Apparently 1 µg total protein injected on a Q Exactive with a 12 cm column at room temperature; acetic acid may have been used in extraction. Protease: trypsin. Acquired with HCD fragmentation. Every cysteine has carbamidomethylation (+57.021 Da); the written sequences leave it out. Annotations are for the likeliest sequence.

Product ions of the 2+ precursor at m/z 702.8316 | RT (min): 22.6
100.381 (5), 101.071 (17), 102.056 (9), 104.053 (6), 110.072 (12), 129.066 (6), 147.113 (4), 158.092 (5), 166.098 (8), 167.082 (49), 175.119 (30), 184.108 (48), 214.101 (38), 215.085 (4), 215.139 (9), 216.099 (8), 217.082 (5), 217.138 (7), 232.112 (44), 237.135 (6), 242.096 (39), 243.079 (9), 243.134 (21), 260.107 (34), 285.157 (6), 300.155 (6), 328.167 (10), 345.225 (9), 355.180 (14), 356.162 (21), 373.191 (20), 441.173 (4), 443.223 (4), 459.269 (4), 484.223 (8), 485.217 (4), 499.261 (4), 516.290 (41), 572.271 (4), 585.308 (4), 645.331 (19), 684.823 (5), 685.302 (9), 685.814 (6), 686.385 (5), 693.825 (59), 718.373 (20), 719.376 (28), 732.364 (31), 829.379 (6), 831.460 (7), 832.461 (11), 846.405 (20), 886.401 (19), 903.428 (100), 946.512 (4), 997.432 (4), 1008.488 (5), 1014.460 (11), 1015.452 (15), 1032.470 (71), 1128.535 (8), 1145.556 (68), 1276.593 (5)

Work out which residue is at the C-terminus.
Arginine, written R.

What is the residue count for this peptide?
13 amino acid residues.

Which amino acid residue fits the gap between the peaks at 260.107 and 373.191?
The interval measures 113.084 and matches leucine or isoleucine (L/I), residue mass 113.084.

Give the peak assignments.
y_1 +R: 175.119
y_3 +GL: 345.225
y_4 +N: 459.269
y_5 +G: 516.290
y_6 +E: 645.331
y_7 +S: 732.364
y_8 +N: 846.405
y_9 +G: 903.428
y_10 +E: 1032.470
y_11 +L: 1145.556
y_12 +M: 1276.593
b_2 +QM: 260.107
b_3 +L: 373.191
y_1-17: 158.092
y_5-17: 499.261
y_8-17: 829.379
y_9-17: 886.401
y_10-18: 1014.460
y_10-17: 1015.452
y_11-17: 1128.535
b_2-18: 242.096
b_2-17: 243.079
b_3-18: 355.180
b_3-17: 356.162
b_4-18: 484.223
a_1: 101.071
a_2: 232.112
precursor-18^2: 693.825
internal LE-28: 215.139
internal SE: 217.082
internal LE: 243.134
internal NGL: 285.157
internal LEG: 300.155
imm E: 102.056
imm M: 104.053

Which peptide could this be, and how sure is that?
- QMLEGNSEGNGLR, 0.99

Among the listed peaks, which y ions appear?
y1, y3, y4, y5, y6, y7, y8, y9, y10, y11 and y12.

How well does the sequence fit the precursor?
m/z calculated: 702.8304. Resulting error: +1.7 ppm.

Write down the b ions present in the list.
b2 and b3.